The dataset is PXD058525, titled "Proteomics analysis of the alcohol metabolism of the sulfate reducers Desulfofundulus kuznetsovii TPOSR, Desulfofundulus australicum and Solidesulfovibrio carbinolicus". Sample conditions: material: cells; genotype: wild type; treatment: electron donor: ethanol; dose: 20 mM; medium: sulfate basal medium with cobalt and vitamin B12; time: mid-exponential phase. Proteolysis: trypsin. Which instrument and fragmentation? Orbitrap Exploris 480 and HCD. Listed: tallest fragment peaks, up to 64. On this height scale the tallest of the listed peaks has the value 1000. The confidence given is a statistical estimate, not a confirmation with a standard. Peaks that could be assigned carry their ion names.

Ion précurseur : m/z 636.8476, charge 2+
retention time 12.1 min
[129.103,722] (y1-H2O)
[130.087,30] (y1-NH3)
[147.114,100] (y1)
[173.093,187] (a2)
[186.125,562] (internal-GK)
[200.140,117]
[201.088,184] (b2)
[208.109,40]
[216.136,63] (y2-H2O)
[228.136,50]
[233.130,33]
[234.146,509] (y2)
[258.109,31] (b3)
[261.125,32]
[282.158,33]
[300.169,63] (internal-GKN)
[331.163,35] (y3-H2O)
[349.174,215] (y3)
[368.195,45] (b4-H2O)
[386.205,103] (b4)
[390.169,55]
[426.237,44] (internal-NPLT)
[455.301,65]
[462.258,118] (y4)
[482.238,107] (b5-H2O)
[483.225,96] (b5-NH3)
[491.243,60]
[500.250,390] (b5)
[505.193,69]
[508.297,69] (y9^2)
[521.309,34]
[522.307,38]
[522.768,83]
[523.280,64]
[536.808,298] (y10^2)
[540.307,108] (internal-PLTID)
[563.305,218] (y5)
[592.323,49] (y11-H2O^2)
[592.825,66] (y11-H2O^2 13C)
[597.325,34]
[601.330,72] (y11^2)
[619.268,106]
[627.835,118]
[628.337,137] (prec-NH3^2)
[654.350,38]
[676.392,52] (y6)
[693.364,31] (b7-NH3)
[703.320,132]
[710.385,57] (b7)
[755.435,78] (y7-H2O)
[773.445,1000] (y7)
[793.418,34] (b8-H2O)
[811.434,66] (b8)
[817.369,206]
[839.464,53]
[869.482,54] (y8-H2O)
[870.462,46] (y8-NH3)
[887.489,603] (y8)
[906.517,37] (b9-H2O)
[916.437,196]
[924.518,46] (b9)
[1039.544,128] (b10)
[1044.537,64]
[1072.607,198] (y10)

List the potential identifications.
AEGKNPLTIDSK
Reliability: confident, 99%

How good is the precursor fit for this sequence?
Referenced to the computed m/z of 636.8433, the error is +6.7 ppm.

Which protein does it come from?
Pyruvate:ferredoxin oxidoreductase (nifJ, A0A4P6HK05, Solidesulfovibrio carbinolicus), residues 1106 to 1117.

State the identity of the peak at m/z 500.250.
Assignment for m/z 500.250: b5, i.e. the first 5 residues (AEGKN), charge 1+.

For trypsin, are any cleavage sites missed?
1 missed: after K4.